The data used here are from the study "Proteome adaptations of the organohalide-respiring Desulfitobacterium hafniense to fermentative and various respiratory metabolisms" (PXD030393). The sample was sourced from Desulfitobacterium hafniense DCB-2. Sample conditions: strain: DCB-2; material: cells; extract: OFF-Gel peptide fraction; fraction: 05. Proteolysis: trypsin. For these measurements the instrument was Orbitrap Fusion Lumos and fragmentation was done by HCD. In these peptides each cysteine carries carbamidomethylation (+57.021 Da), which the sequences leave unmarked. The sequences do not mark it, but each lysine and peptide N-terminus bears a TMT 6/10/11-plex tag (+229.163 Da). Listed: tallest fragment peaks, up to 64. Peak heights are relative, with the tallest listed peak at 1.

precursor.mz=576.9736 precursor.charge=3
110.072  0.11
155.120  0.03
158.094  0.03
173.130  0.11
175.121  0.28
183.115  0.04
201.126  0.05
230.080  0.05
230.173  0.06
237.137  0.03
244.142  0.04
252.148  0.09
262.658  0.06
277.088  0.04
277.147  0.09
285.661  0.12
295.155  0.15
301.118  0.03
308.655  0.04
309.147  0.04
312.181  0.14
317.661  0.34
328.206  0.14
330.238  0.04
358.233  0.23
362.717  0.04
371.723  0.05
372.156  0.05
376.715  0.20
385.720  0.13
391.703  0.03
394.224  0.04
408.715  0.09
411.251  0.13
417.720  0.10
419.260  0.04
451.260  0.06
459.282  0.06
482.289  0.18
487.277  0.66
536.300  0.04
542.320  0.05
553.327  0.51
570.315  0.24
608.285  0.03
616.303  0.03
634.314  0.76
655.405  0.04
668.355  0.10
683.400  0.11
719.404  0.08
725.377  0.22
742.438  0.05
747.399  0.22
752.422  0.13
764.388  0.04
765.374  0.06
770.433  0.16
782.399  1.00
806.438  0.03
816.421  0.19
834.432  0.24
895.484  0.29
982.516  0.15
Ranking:
1. QEM[Oxidation]LSLGGDAAVHR (prob. 0.99)
Calculated mass: 1727.8828 Da
Precursor mass error: +9.4 ppm
Cleavages seen: 13 of 13
Source protein: Dihydropteroate synthase (Dhaf_0151, B8FZD6)
Protein positions: 58-71
Organism: Desulfitobacterium hafniense
Annotation: 110.072 is H immonium; 158.094 is y1-NH3; 173.130 is internal LS-CO; 175.121 is y1; 183.115 is internal LS-H2O; 201.126 is internal LS; 230.080 is internal GGD; 230.173 is whole tag; 237.137 is internal VH; 277.088 is internal EM[Oxidation]; 295.155 is y2-NH3; 301.118 is internal GGDA; 312.181 is y2; 330.238 is a1; 358.233 is b1; 391.703 is y8²⁺; 394.224 is y3-NH3; 411.251 is y3; 459.282 is a2; 482.289 is y4; 487.277 is b2; 536.300 is y5-NH3; 553.327 is y5; 570.315 is b3-CH4SO; 616.303 is b3-H2O; 634.314 is b3; 668.355 is y6; 683.400 is b4-CH4SO; 719.404 is a4; 725.377 is y7; 747.399 is b4; 764.388 is y8-H2O; 765.374 is y8-NH3; 770.433 is b5-CH4SO; 782.399 is y8; 806.438 is a5; 816.421 is b5-H2O; 834.432 is b5; 895.484 is y9; 982.516 is y10